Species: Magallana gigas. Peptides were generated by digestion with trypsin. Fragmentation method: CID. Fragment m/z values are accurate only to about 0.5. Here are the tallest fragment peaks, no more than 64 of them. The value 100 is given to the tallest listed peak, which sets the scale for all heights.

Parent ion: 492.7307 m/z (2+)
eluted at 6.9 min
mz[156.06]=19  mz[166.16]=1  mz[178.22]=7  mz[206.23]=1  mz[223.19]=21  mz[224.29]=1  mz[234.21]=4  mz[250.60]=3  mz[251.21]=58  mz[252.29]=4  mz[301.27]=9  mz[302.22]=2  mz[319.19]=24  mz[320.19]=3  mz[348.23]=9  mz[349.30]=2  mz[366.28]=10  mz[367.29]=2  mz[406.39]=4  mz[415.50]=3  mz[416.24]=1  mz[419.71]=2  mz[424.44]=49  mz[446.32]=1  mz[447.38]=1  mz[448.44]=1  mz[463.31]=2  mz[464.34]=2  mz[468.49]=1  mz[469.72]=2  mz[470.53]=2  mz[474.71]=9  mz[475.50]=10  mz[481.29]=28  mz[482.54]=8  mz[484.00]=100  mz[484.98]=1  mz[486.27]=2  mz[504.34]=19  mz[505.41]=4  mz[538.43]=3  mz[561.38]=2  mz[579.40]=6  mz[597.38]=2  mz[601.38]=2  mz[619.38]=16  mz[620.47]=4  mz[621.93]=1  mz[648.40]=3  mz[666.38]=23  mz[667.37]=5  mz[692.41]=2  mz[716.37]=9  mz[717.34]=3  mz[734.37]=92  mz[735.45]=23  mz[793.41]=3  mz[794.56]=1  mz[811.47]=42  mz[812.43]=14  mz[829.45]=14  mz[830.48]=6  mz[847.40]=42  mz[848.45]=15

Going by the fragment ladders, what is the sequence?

The precursor sits at m/z 492.7307 with charge 2+, so the neutral mass is 983.447 Da.

y ions: C-terminus first, starting mass water plus a proton (19.018):
y1 156.06: +137.04 = H
y2 319.19: +163.13 = Y
y4 504.34: +185.15 = possibly A + N, or G + K/Q
y5 619.38: +115.04 = D
y6 734.37: +114.99 = D
y7 847.40: +113.03 = L/I
Last y ion to whole peptide (MH+): 137.05 = H

The b series is read from the N-terminus and starts from a proton (1.007):
b2 251.21: +250.20 = possibly C + F, or C + M(+15.99), or H + L/I, or S + Y
b3 366.28: +115.07 = D
b4 481.29: +115.01 = D
b5 538.43: +57.14 = G
b6 666.38: +127.95 = K/Q
b7 829.45: +163.07 = Y
The gap from the last b ion to the whole peptide (MH+, less water) is 136.99, which corresponds to H

Peptide match HLDDGKYH; calc. mass 983.446 Da. The ladders do not distinguish L from I or K from Q.

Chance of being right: 0.99
Peak annotations:
m/z 156.06: y1
m/z 319.19: y2
m/z 504.34: y4
m/z 619.38: y5
m/z 734.37: y6
m/z 847.40: y7
m/z 424.44: y7^2+
m/z 251.21: b2
m/z 366.28: b3
m/z 481.29: b4
m/z 538.43: b5
m/z 666.38: b6
m/z 829.45: b7
m/z 716.37: y6-H2O
m/z 234.21: b2-NH3
m/z 348.23: b3-H2O
m/z 648.40: b6-H2O
m/z 811.47: b7-H2O
m/z 223.19: a2
m/z 301.27: y2-H2O or y5-H2O^2+
m/z 484.00: parent-H2O^2+
m/z 367.29: b3 13C
m/z 505.41: y4 13C
m/z 620.47: y5 13C
m/z 667.37: b6 13C
m/z 735.45: y6 13C
m/z 848.45: y7 13C